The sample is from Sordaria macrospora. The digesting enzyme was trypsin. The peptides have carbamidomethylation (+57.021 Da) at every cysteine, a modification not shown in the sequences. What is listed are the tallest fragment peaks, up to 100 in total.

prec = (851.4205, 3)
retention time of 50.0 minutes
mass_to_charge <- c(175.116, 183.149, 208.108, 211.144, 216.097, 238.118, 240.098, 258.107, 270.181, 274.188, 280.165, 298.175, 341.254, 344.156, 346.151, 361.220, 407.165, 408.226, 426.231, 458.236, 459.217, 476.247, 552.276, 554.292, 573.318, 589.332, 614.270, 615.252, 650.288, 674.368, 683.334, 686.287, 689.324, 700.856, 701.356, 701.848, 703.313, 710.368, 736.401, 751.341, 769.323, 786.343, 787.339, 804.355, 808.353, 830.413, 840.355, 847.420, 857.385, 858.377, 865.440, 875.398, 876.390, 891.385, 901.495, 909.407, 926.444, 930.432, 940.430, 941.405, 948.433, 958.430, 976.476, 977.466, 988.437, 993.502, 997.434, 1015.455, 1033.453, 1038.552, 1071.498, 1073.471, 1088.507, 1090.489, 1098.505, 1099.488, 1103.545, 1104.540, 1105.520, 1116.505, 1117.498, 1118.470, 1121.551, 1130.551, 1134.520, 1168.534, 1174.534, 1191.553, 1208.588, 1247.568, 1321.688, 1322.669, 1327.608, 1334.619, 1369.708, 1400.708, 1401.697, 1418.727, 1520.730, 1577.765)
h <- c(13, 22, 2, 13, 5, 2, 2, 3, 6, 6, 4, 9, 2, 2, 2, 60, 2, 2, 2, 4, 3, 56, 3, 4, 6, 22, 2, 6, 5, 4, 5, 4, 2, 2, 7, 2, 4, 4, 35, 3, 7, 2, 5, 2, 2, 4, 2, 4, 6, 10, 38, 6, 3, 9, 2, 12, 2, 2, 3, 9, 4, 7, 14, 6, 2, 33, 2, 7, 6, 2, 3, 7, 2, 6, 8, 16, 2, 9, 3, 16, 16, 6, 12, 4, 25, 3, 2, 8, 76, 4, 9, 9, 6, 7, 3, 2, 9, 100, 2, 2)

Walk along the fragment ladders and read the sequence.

The precursor ion at m/z 851.4205 carries charge 3+, so its neutral mass is 2551.240 Da.

Reading the y ions from the C-terminus, with water plus a proton (19.018) as the start:
y1 175.116: +156.098 = R
y2 274.188: +99.072 = V
y3 361.220: +87.032 = S
y4 476.247: +115.027 = a mass that would fit D
y5 589.332: +113.085 = L/I
y6 736.401: +147.069 = F
y7 865.440: +129.039 = E
y8 993.502: +128.062 = Q
y9 1121.551: +128.049 = Q
y10 1208.588: +87.037 = S
y11 1321.688: +113.100 = L/I
y12 1418.727: +97.039 = P
Remaining mass between the last y ion and MH+: 1133.52 = a stretch of undetermined residues

Here is the b series, read from the N-terminus and starting from a proton (1.007):
b ion 703.313: +702.306 = a stretch of undetermined residues
b ion 804.355: +101.042 = T
b ion 875.398: +71.043 = A
b ion 1033.453: +158.055 = maybe A + S, or G + T; order not shown
b ion 1134.520: +101.067 = T

From these steps alone: <702.306>TA<158.055>TPLSQQEFL<115.027>SVR. L is written for L/I.

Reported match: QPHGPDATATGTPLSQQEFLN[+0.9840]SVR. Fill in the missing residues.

702.306 Da is QPHGPDA, whose residues add up to 702.309.
158.055 Da is TG, whose residues add up to 158.069.
115.027 Da is N[+0.9840], whose residues add up to 115.027.
The whole peptide comes to 2551.230 Da, against 2551.240 measured.

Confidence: 99%
Explained peaks: y12 at 1418.73, y10 at 1208.59, y3 at 361.22, y4 at 476.25, y7 at 865.44, y6 at 736.40, y8 at 993.50, b12 at 1134.52, y5 at 589.33, PL-CO internal at 183.15, b12-NH3 at 1117.50, b12-H2O at 1116.51, y8-NH3 at 976.48, y1 at 175.12, PL internal at 211.14, y9 at 1121.55, b9-NH3 at 858.38, y9-NH3 at 1104.54, y12-NH3 at 1401.70, PLS internal at 298.18, y11 at 1321.69, y10-NH3 at 1191.55, b10-H2O at 958.43, b11-H2O at 1015.46, y12-NH3^2 at 701.36, b9 at 875.40, b11 at 1033.45, b6-NH3 at 615.25, b14-NH3 at 1327.61, b9-H2O at 857.39, y2 at 274.19, SQ internal at 216.10, b8-NH3 at 787.34, PLSQQE internal at 683.33, PLSQQ internal at 554.29, b7-NH3 at 686.29, PLS-H2O internal at 280.17, y7-H2O at 847.42, y15-H2O^2 at 830.41, y4-H2O at 458.24, b7 at 703.31, y4-NH3 at 459.22, QE internal at 258.11, y9-H2O^2 at 552.28, HGPD internal at 407.17, b8-H2O at 786.34, y9-H2O at 1103.55, b6-H2O at 614.27, y12-H2O^2 at 700.86, y12-H2O at 1400.71, QE-H2O internal at 240.10, b3-NH3 at 346.15, b8 at 804.36, b2-H2O at 208.11, SQQ internal at 344.16